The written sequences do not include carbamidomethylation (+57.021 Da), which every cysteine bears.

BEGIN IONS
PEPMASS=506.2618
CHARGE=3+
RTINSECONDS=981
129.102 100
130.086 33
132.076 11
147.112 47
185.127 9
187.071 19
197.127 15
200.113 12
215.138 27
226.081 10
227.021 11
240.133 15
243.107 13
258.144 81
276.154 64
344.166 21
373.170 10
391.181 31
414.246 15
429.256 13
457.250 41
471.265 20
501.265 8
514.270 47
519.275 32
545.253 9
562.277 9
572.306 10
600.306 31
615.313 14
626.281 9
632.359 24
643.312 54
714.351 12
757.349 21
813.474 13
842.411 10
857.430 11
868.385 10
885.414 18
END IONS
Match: (+43.01)-RGSIGENQIKDEK (prob. 0.85)
Elemental formula: C61H105N21O24
Precursor error: -0.4 ppm
Matched intensity: 75%
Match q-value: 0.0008
Organism: Homo sapiens
Observed mass: 1515.764 Da
Residues whose order the peaks leave open: G2-S3
Labelled peaks: y1-H2O (129.102), y1-NH3 (130.086), y1 (147.112), internal GE (187.071), b1 (200.113), internal NQ (243.107), y2-H2O (258.144), y2 (276.154), b3 (344.166), y3-H2O (373.170), y3 (391.181), a4 (429.256), b4 (457.250), y4-H2O (501.265), b5 (514.270), y4 (519.275), b6-NH3 (626.281), y5 (632.359), b6 (643.312), b7 (757.349), y7-NH3 (857.430), b8-NH3 (868.385), b8 (885.414)

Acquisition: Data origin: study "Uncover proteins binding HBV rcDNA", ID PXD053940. The sample comes from Homo sapiens. Sample details: strain: HepG2-NTCP-K7; material: cell extract; time: 5 min; extract: streptavidin bead pull-down, urea elution. Cleavage enzyme: trypsin. Data were collected with HCD fragmentation on Orbitrap Exploris 480.